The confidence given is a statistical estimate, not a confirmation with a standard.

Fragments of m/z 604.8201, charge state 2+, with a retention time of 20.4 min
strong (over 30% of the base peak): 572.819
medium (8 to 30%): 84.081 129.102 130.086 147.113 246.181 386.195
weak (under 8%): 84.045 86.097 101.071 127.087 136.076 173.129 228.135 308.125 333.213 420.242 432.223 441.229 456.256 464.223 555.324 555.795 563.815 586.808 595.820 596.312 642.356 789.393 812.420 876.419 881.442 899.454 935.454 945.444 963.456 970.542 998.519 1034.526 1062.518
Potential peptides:
- (+57.02)-RIEVSM(+15.99)SSVK | low, 50%
- RIE(+57.02)VSM(+15.99)SSVK | very low, 15%
Localization is not certain.
Precursor neutral mass: 1207.626 Da
Peaks accounted for for the first candidate:
572.819,precursor-64^2
147.113,y1
129.102,y1-18
130.086,y1-17
84.081,K-17 immonium
386.195,b6-18^2
246.181,y2
555.324,b4
899.454,b8-64
998.519,b9-64
963.456,b8
1062.518,b9
789.393,b6
642.356,b5
1034.526,a9
86.097,L/I immonium
456.256,b3
812.420,b7-64
333.213,y3
420.242,y4
876.419,b7
945.444,b8-18
84.045,E-18 immonium

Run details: The enzyme used for digestion was trypsin. Spectra from Q Exactive, fragmentation method HCD.